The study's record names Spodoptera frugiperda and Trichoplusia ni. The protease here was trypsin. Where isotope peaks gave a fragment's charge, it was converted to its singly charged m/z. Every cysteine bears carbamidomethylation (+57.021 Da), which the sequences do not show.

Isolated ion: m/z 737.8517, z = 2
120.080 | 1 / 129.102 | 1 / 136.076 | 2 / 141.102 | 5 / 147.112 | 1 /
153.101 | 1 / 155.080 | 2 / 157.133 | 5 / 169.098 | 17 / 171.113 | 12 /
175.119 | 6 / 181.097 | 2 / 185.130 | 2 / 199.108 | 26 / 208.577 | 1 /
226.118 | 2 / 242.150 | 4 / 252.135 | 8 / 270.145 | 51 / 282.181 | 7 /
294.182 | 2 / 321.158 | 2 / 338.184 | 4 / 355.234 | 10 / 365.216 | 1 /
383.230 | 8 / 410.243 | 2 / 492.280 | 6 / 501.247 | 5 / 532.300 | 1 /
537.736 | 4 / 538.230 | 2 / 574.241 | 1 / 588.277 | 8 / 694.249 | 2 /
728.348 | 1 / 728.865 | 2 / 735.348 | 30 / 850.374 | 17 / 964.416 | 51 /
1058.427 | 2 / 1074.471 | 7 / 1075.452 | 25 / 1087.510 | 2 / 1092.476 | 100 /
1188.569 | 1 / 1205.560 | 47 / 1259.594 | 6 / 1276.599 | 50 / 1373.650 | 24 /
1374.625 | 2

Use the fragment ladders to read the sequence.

The 2+ precursor at m/z 737.8517 corresponds to a neutral mass of 1473.689 Da.

y series, C-terminal residue first, counted from water plus a proton (19.018):
y1 175.119: +156.101 = R
y2 338.184: +163.065 = Y
y3 501.247: +163.063 = Y
y4 588.277: +87.030 = S
y5 735.348: +147.071 = F
y6 850.374: +115.026 = D
y7 964.416: +114.042 = N
y8 1092.476: +128.060 = Q
y9 1205.560: +113.084 = L/I
y10 1276.599: +71.039 = A
y11 1373.650: +97.051 = P
Between the last y ion and the whole peptide (MH+): 101.05 = T

b ions read from the N-terminal end; the starting point is a proton (1.007):
b2 199.108: +198.101 = a gap that fits P + T (order open)
b3 270.145: +71.037 = A
b4 383.230: +113.085 = L/I

Matched peptide: TPAIQNDFSYYR. Calculated mass: 1473.689 Da. The mass differences alone cannot distinguish L from I.

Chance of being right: 0.99
Fragment annotation: [(120.080, "imm(F)"), (136.076, "imm(Y)"), (141.102, "PA-CO internal"), (157.133, "AI-CO internal"), (169.098, "PA internal"), (171.113, "a2+"), (175.119, "y1+"), (181.097, "b2-H2O+"), (185.130, "AI internal"), (199.108, "b2+"), (242.150, "a3+"), (252.135, "b3-H2O+"), (270.145, "b3+"), (282.181, "PAI internal"), (321.158, "y2-NH3+"), (338.184, "y2+"), (355.234, "a4+"), (365.216, "b4-H2O+"), (383.230, "b4+"), (410.243, "PAIQ internal"), (501.247, "y3+"), (537.736, "y8-H2O++"), (538.230, "y8-NH3++"), (588.277, "y4+"), (735.348, "y5+"), (850.374, "y6+"), (964.416, "y7+"), (1074.471, "y8-H2O+"), (1075.452, "y8-NH3+"), (1092.476, "y8+"), (1205.560, "y9+"), (1276.599, "y10+"), (1373.650, "y11+")]